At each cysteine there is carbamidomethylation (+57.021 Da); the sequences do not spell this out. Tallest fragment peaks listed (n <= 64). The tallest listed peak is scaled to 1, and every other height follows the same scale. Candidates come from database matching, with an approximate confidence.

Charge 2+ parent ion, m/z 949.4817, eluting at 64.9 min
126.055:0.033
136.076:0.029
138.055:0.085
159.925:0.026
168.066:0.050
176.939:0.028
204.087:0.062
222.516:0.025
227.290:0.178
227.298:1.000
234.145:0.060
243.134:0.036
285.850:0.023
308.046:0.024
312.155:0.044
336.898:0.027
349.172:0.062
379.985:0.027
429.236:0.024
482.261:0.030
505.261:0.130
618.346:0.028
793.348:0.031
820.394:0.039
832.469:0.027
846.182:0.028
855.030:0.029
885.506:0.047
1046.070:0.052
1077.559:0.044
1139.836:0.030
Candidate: ELSLGSAYQAM[+15.9949]ILGVDSK
Estimated probability: 0.90
PTMs: oxidation on M11
Elemental formula: C82H136N20O29S
Intensity explained: 22%
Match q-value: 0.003
Taxon: Homo sapiens
Specificity: one end was not made by the enzyme
Residues the ladder does not order: E1-L2, S3-Y8, Q9-I12, G14-V15, S17-K18
Ions assigned:
234.145: y2
349.172: y3
505.261: y5
618.346: y6
1077.559: y10
243.134: b2
885.506: y9-CH4SO
312.155: b3-H2O
482.261: b5-H2O
136.076: Y immonium

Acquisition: The specimen is from Homo sapiens. The protein sample was treated with trypsin for digestion. Fragmentation was carried out by HCD, with Orbitrap Exploris 480 as the instrument.